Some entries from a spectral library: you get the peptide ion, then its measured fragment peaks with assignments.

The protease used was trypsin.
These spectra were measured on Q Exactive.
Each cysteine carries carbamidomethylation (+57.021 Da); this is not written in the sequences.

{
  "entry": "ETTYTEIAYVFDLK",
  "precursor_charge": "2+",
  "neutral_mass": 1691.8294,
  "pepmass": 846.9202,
  "mz": [101.071,102.055,120.080,129.102,130.086,136.075,140.070,147.112,185.091,191.347,195.075,201.122,203.102,213.086,231.096,235.107,235.144,237.122,246.200,247.107,260.196,265.117,268.129,278.114,296.122,312.383,314.132,314.167,362.170,375.222,415.217,424.253,442.464,499.214,522.288,577.665,578.281,621.353,739.565,784.414,855.454],
  "rel_int": [0.06,0.08,0.20,0.24,0.06,1.00,0.10,0.22,0.11,0.06,0.32,0.08,0.22,0.38,0.24,0.09,0.05,0.34,0.05,0.09,0.30,0.11,0.08,0.06,0.11,0.06,0.32,0.08,0.11,0.09,0.09,0.06,0.26,0.06,0.38,0.07,0.10,0.17,0.08,0.08,0.10],
  "ann": ["","a1+","F immonium","y1-H2O+","y1-NH3+","Y immonium","","y1+","","","","","a2+","b2-H2O+","b2+","int(AY)","","int(TY-CO)","","int(TY-H2O)","y2+","int(TY)","","","","","b3-H2O+","int(EIA)","int(VFD)","y3+","int(TEIA)","","","","y4+","","","y5+","","y6+","y7+"]
}
Probability correct: 99%